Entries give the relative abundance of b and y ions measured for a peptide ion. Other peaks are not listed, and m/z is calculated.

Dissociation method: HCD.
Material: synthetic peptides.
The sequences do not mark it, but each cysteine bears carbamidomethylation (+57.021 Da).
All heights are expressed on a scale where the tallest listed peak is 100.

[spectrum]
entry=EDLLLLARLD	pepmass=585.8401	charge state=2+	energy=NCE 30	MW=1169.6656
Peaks
[245.077,44%] b2+
[247.129,4%] y2+
[358.161,50%] b3+
[403.230,11%] y3+
[471.245,17%] b4+
[474.267,47%] y4+
[584.329,5%] b5+
[587.351,89%] y5+
[700.435,100%] y6+
[813.519,37%] y7+
[924.551,4%] b8+
[926.603,8%] y8+

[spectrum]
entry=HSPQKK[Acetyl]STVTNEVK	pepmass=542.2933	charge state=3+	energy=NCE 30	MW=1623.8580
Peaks
[147.113,22%] y1+
[225.098,66%] b2+
[246.181,30%] y2+
[374.709,22%] b6++
[418.225,8%] b7++
[450.210,10%] b4+
[468.749,5%] b8++
[489.267,5%] y4+
[518.283,4%] b9++
[524.288,14%] y9++
[568.807,3%] b10++
[578.305,13%] b5+
[588.335,10%] y10++
[590.314,22%] y5+
[625.828,10%] b11++
[652.364,3%] y11++
[689.383,17%] y6+
[690.349,24%] b12++
[700.891,100%] y12++
[739.884,5%] b13++
[744.407,44%] y13++
[748.410,2%] b6+
[790.430,19%] y7+
[877.463,45%] y8+
[1035.558,2%] b9+
[1047.568,12%] y9+
[1175.663,5%] y10+

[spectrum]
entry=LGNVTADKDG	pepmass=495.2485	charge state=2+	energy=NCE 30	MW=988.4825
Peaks
[171.113,46%] b2+
[191.066,7%] y2+
[285.156,74%] b3+
[319.161,23%] y3+
[384.224,14%] b4+
[434.188,23%] y4+
[485.272,5%] b5+
[505.225,34%] y5+
[606.273,100%] y6+
[705.341,23%] y7+
[876.406,44%] y9+

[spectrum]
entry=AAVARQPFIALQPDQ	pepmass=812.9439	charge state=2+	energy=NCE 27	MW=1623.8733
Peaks
[147.076,10%] y1+
[242.150,3%] b3+
[262.103,11%] y2+
[313.187,3%] b4+
[359.156,100%] y3+
[421.238,2%] b8++
[469.288,3%] b5+
[477.780,6%] b9++
[487.215,9%] y4+
[513.298,12%] b10++
[569.840,3%] b11++
[597.347,5%] b6+
[600.299,1%] y5+
[633.870,1%] b12++
[671.336,3%] y6+
[784.420,1%] y7+
[841.468,5%] b8+
[954.552,17%] b9+
[1025.589,15%] b10+
[1028.541,1%] y9+
[1138.673,21%] b11+
[1266.732,85%] b12+
[1478.811,1%] b14+

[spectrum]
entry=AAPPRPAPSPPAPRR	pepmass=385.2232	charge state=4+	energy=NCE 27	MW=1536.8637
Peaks
[143.081,9%] b2+
[175.119,4%] y1+
[240.134,1%] b3+
[298.685,2%] y5++
[347.211,10%] y6++
[390.727,2%] y7++
[401.235,2%] y11+++
[428.273,2%] y3+
[433.586,43%] y12+++
[439.254,3%] y8++
[465.937,100%] y13+++
[489.616,3%] y14+++
[523.299,4%] y10++
[596.363,6%] y5+
[601.349,2%] y11++
[693.415,1%] y6+

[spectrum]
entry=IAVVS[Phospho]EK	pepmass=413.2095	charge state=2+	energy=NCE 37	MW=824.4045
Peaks
[147.113,79%] y1+
[185.128,100%] b2+
[276.155,29%] y2+
[284.197,4%] b3+
[443.154,10%] y3+
[641.291,5%] y5+
[712.328,9%] y6+

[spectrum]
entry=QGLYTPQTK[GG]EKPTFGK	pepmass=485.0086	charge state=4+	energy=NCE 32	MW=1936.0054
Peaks
[147.113,19%] y1+
[186.087,8%] b2+
[204.134,25%] y2+
[275.155,9%] y5++
[299.171,36%] b3+
[351.203,19%] y3+
[383.880,3%] y9+++
[452.250,7%] y4+
[458.917,70%] y11+++
[462.235,17%] b4+
[492.600,7%] y12+++
[524.793,19%] y8++
[549.303,51%] y5+
[563.282,9%] b5+
[575.317,63%] y9++
[639.346,13%] y10++
[660.335,3%] b6+
[677.398,14%] y6+
[687.872,100%] y11++
[738.396,8%] y12++
[743.388,4%] b12++
[806.441,16%] y7+
[1048.579,5%] y8+
[1131.579,2%] b9+
[1149.626,11%] y9+

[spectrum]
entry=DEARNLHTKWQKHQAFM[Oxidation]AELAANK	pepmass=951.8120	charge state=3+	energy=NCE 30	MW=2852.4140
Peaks
[147.113,40%] y1+
[261.156,100%] y2+
[332.193,68%] y3+
[403.230,56%] y4+
[469.228,8%] b8++
[516.314,36%] y5+
[533.275,16%] b9++
[586.258,12%] b5+
[626.315,24%] b10++
[645.357,16%] y6+
[673.830,44%] y12++
[690.344,36%] b11++
[699.342,16%] b6+
[716.394,20%] y7+
[737.877,24%] y13++
[754.392,88%] b12++
[822.921,44%] b13++
[836.401,44%] b7+
[886.951,76%] b14++
[922.469,48%] b15++
[937.449,28%] b8+
[996.003,32%] b16++
[1065.544,36%] b9+
[1069.521,12%] b17++
[1081.535,20%] y10+
[1105.040,16%] b18++
[1169.561,36%] b19++
[1209.593,20%] y11+
[1226.103,32%] b20++
[1261.621,16%] b21++
[1297.140,24%] b22++
[1346.652,12%] y12+
[1379.682,12%] b11+

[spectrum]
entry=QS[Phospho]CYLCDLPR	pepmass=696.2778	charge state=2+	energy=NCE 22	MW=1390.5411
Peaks
[175.119,10%] y1+
[272.172,92%] y2+
[296.064,5%] b2+
[385.256,35%] y3+
[500.283,37%] y4+
[548.749,4%] y8++
[660.313,100%] y5+
[773.397,49%] y6+
[936.461,17%] y7+
[1007.300,6%] b7+
[1096.491,13%] y8+
[1120.384,5%] b8+

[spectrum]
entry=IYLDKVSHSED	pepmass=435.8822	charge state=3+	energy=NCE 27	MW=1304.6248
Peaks
[134.045,32%] y1+
[277.155,24%] b2+
[337.143,2%] y6++
[350.119,5%] y3+
[401.190,14%] y7++
[458.704,20%] y8++
[487.178,10%] y4+
[515.246,76%] y9++
[574.210,16%] y5+
[596.778,100%] y10++
[673.279,12%] y6+
[801.374,10%] y7+
[916.401,29%] y8+
[1029.485,3%] y9+

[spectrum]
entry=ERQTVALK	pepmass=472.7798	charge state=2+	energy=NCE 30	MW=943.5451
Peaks
[147.113,64%] y1+
[260.197,28%] y2+
[286.151,3%] b2+
[307.666,6%] b5++
[331.234,12%] y3+
[343.185,6%] b6++
[408.259,15%] y7++
[414.210,2%] b3+
[515.257,8%] b4+
[614.326,24%] b5+
[685.363,100%] b6+
[798.447,57%] b7+

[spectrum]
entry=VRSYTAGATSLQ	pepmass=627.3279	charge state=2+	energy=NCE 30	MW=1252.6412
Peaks
[147.076,100%] y1+
[256.177,1%] b2+
[260.160,33%] y2+
[347.193,6%] y3+
[368.193,4%] b7++
[403.711,15%] b8++
[448.240,4%] y4+
[454.235,6%] b9++
[497.751,3%] b10++
[506.272,2%] b4+
[576.299,2%] y6+
[607.320,6%] b5+
[678.357,11%] b6+
[735.378,14%] b7+
[806.416,27%] b8+
[907.463,21%] b9+
[994.495,47%] b10+
[1107.579,49%] b11+

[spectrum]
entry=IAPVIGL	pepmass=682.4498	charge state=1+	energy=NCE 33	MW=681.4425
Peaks
[132.102,2%] y1+
[185.128,9%] b2+
[189.123,6%] y2+
[282.181,40%] b3+
[302.207,47%] y3+
[381.250,64%] b4+
[401.276,3%] y4+
[494.334,18%] b5+
[498.329,100%] y5+
[551.355,7%] b6+
[569.366,8%] y6+